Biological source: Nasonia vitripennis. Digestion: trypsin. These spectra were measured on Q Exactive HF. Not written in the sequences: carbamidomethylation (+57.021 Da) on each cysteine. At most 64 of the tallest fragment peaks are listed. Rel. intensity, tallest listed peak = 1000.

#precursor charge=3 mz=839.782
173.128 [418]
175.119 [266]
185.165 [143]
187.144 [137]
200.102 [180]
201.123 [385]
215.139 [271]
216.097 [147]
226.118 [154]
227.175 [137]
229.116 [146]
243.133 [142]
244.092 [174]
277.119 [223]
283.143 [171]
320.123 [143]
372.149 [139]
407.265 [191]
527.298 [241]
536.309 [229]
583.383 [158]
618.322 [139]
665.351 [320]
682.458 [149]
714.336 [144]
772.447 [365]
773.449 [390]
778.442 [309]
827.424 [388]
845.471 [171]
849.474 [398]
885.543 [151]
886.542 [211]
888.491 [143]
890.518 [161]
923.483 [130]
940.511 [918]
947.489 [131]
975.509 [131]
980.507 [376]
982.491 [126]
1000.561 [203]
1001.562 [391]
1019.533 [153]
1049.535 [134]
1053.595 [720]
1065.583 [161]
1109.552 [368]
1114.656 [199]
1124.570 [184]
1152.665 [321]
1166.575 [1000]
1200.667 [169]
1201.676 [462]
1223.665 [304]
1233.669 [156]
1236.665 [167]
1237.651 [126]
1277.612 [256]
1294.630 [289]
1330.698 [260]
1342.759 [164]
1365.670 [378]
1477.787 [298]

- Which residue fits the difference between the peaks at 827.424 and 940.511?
  The interval measures 113.087 and matches leucine or isoleucine (L/I), residue mass 113.084.

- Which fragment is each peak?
  407.265	y3 +FLK
536.309	y4 +E
665.351	y5 +E
778.442	y6 +L
849.474	y7 +A
980.507	y8 +M
1109.552	y9 +E
1166.575	y10 +G
1294.630	y11 +Q
1365.670	y12 +A
244.092	b2 +NE
372.149	b4 +GA
714.336	b7 +VKD
827.424	b8 +I
940.511	b9 +I
1053.595	b10 +L
527.298	b10++
1152.665	b11 +V
1277.612	y11-NH3
923.483	b9-NH3
216.097	a2
200.102	AQ internal
201.123	DI-CO internal
215.139	LE-CO internal
227.175	II internal
229.116	DI internal
243.133	LE internal
277.119	EF internal

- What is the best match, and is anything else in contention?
  NEGAVKDIILVAQGEMALEEFLK
Probability correct: 0.99
Lower-ranked matches: none found

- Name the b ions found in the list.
  b2, b4, b7, b8, b9, b10 and b11.

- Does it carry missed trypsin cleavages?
  After K6; 1 in total.

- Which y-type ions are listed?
  y3, y4, y5, y6, y7, y8, y9, y10, y11 and y12.